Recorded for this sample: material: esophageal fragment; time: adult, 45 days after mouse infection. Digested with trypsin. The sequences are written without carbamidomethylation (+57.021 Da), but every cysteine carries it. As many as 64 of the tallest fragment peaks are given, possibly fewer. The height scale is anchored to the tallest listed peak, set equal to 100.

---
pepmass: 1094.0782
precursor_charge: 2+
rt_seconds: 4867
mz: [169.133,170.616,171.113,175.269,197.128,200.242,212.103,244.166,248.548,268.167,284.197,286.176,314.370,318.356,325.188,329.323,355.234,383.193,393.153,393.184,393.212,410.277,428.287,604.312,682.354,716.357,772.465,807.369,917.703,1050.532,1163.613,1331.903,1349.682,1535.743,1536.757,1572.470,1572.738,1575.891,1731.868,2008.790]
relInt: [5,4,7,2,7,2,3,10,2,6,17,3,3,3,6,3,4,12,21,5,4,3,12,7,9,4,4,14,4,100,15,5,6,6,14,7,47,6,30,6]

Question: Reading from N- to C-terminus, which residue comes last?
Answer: That is lysine (K).

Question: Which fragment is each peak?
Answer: 244.166 y2+, 604.312 y5+, 1050.532 y9+, 1163.613 y10+, 1349.682 y11+, 1535.743 y13+, 1731.868 y15+, 171.113 b2+, 284.197 b3+, 355.234 b4+, 169.133 PV-CO internal, 197.128 PV internal, 268.167 PVA internal, 286.176 LAT internal, 383.193 PVAD internal, 682.354 PVADWL internal

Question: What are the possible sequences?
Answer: GILATPVADWLPSYVSCLPK, 0.99

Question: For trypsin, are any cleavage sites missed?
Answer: Count: 0.

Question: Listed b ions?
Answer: b2, b3 and b4.

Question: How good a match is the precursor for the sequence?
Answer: The calculated m/z is 1094.0796, so the error is -1.2 ppm.

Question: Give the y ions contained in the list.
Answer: y2, y5, y9, y10, y11, y13 and y15.